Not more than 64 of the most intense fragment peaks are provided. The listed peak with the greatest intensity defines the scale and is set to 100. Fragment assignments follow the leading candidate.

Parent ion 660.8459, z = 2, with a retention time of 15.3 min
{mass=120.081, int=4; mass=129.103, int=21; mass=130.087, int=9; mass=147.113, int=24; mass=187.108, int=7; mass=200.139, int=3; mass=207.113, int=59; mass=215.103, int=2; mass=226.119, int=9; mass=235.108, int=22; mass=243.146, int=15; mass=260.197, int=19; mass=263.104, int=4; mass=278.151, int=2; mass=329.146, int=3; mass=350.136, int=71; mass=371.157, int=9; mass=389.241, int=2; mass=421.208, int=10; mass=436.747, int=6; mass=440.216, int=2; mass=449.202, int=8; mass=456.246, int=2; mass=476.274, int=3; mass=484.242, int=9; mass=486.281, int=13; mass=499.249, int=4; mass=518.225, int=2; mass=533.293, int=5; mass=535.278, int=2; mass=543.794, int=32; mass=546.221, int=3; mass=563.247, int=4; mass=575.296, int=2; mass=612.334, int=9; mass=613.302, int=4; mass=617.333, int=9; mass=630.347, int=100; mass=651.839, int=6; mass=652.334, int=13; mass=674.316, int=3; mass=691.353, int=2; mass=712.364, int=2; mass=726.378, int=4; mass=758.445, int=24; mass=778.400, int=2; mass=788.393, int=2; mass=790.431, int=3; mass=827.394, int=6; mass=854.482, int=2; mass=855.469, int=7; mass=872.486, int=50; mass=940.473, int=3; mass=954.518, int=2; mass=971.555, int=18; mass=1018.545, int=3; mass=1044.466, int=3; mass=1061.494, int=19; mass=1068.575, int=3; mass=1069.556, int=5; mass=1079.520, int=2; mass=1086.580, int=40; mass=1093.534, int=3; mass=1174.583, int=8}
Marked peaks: immonium F (120.081), y1-H2O+ (129.103), y1-NH3+ (130.087), y1+ (147.113), int DV-CO (187.108), a2+ (207.113), int DV (215.103), b2+ (235.108), int NK (243.146), y2+ (260.197), int FD (263.104), int DVN (329.146), b3+ (350.136), int PGSE (371.157), y3+ (389.241), a4+ (421.208), y8++ (436.747), b4+ (449.202), y4+ (476.274), int PGSEI (484.242), y9++ (486.281), y5+ (533.293), y10-NH3++ (535.278), y10++ (543.794), b5-NH3+ (546.221), b5+ (563.247), y6-H2O+ (612.334), y11++ (617.333), y6+ (630.347), parent-H2O++ (651.839), parent-NH3++ (652.334), b6-NH3+ (674.316), y7+ (758.445), b7+ (788.393), y8-H2O+ (854.482), y8+ (872.486), y9+ (971.555), b10-NH3+ (1044.466), b10+ (1061.494), y10-H2O+ (1068.575), y10-NH3+ (1069.556), y10+ (1086.580), b11+ (1174.583)
Best candidate: SFDVNKPGSEIK 99%
Matched intensity: 91% | Observed mass: 1319.677 Da | Residues the ladder does not order: none

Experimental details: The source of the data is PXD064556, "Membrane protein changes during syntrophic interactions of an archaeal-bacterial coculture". The study's record names Nitratidesulfovibrio vulgaris str. Hildenborough and Methanococcus maripaludis S2. Sample details: treatment: monoculture; material: whole cells; medium: CCMA medium, anaerobic, 37 °C; time: stationary phase. Digest: trypsin. Spectra were recorded on Orbitrap Exploris 480 using HCD fragmentation.